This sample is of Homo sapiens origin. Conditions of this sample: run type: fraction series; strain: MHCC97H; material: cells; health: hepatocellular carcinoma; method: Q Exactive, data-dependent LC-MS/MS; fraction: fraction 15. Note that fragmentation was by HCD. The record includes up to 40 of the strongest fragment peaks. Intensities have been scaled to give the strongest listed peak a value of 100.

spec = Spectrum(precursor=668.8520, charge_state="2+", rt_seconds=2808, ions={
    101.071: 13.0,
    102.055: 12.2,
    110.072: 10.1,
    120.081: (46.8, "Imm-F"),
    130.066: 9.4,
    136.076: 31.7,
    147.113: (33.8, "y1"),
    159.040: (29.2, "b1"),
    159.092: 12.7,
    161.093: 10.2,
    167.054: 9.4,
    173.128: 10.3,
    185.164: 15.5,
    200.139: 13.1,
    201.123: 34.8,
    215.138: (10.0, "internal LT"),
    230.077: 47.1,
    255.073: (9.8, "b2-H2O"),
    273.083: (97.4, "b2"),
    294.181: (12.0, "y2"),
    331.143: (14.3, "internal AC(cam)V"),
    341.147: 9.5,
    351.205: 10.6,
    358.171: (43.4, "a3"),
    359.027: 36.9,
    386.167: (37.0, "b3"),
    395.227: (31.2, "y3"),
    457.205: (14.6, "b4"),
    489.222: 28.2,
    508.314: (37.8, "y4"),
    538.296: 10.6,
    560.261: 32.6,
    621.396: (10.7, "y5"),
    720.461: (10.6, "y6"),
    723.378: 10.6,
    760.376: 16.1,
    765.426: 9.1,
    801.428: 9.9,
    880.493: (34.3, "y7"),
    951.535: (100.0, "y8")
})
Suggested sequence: (carb)-DNIAC(cam)VILTFK (prob. 99%)
Elemental formula: C59H97N15O18S
Theoretical neutral mass: 1335.6857 Da
Precursor mass error: +2.8 ppm
Intensity explained: 59%
Bonds covered: 10 of 10
Source protein: Glucose-6-phosphate 1-dehydrogenase (G6PD, P11413)
Observed mass: 1335.689 Da
Order not shown by the fragments: none